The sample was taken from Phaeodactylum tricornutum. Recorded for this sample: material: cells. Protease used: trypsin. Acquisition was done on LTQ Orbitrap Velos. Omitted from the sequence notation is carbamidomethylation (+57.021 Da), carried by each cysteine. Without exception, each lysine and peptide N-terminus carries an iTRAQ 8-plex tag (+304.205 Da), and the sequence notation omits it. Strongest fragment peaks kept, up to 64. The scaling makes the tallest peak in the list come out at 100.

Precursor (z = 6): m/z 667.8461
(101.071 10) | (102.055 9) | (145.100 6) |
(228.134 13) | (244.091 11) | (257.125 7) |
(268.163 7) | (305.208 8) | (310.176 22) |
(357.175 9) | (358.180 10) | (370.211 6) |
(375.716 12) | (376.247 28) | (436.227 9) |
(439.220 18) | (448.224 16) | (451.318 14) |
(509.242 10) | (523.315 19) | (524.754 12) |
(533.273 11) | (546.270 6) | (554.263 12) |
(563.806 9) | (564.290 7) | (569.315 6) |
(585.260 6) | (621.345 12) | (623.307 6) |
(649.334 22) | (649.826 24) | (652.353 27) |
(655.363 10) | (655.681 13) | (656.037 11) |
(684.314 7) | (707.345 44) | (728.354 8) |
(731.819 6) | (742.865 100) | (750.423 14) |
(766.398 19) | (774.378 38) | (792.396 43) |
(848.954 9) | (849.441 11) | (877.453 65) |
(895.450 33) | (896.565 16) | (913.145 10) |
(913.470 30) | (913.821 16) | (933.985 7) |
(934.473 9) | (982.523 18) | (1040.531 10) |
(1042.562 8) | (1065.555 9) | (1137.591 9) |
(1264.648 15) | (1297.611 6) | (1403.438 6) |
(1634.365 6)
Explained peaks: 101.071 -> immonium Q, 102.055 -> immonium E, 244.091 -> internal-DQ, 257.125 -> internal-GAQ, 268.163 -> internal-PLG, 305.208 -> cleaved tag, 376.247 -> b1, 523.315 -> b2, 563.806 -> y6 2+, 649.826 -> y8 2+, 652.353 -> b3, 655.363 -> y15 3+, 707.345 -> y9 2+, 742.865 -> y10 2+, 792.396 -> y11 2+, 848.954 -> y12 2+, 877.453 -> y13 2+, 913.145 -> y22 3+, 933.985 -> y14 2+, 982.523 -> y15 2+, 1137.591 -> b8
Best hit: AFEDELGAQPPLGFFDPLGLVADGDQEKFDR - strong
Modified residues: only the fixed ones
Calculated mass: 4001.0308 Da
Precursor mass error: +0.5 ppm
Intensity explained: 47%
Measured neutral mass: 4001.033 Da
Specificity: one end was not made by the enzyme